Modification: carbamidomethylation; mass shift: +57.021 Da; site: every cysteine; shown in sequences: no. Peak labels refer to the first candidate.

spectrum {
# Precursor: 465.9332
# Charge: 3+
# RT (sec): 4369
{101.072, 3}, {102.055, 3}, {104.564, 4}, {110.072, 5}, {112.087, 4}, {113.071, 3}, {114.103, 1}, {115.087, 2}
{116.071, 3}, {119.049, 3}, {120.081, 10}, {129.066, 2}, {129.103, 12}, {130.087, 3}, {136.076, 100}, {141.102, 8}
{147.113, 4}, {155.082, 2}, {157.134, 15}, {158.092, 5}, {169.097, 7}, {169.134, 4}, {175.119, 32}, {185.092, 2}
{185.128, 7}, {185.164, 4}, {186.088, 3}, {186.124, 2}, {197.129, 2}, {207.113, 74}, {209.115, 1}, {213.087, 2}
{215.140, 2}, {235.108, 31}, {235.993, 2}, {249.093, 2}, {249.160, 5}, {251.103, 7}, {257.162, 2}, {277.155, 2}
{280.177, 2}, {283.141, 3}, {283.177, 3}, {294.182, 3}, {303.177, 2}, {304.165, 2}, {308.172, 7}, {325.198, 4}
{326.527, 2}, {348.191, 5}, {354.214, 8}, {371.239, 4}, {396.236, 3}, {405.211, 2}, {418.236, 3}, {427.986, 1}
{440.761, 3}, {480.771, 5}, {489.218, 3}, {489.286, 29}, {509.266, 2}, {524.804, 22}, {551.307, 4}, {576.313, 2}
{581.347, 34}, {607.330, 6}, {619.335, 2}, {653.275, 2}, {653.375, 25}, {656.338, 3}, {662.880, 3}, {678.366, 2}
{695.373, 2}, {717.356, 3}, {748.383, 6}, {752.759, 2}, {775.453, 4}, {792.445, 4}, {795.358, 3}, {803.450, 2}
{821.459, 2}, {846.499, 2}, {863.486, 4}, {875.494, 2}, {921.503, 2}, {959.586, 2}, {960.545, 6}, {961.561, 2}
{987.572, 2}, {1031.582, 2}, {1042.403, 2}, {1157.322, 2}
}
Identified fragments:
* 175.119 = y1+
* 371.239 = y3+
* 186.124 = y3++
* 653.375 = y6+
* 440.761 = y8++
* 489.286 = y9++
* 524.804 = y10++
* 581.347 = y11++
* 662.880 = y12++
* 235.108 = b2+
* 348.191 = b3+
* 158.092 = y1-NH3+
* 257.162 = y2-NH3+
* 354.214 = y3-NH3+
* 792.445 = y7-NH3+
* 863.486 = y8-NH3+
* 960.545 = y9-NH3+
* 480.771 = y9-NH3++
* 1031.582 = y10-NH3+
* 207.113 = a2+
* 141.102 = int(AP-CO)
* 155.082 = int(PG)
* 157.134 = int(LA-CO)
* 169.097 = int(AP)
* 169.134 = int(PV-CO)
* 185.128 = int(LA)
* 186.088 = int(GQ)
* 197.129 = int(PV)
* 249.160 = int(YL-CO)
* 277.155 = int(YL)
* 283.141 = int(PGQ)
* 325.198 = int(PAR)
* 396.236 = int(APAR)
* 607.330 = int(PARPGQ)
* 101.072 = imm Q
* 112.087 = imm R-NH3
* 136.076 = imm Y
Peptide candidates:
1. AYLAPARPGQPVR	high
Share of listed intensity explained: 74%; Protein: Luciferase family oxidoreductase, group 1 (L490_2844, A0ABR4RB86); Residues: 144-156; Stretches of unproven order: A6-R7, P8-Q10, P11-V12

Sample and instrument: Organism(s): Bordetella bronchiseptica. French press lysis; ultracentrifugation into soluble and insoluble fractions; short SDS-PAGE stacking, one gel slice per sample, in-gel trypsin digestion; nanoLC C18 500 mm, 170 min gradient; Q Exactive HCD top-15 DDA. Digestion enzyme: trypsin. Mass spectrometer used: Q Exactive.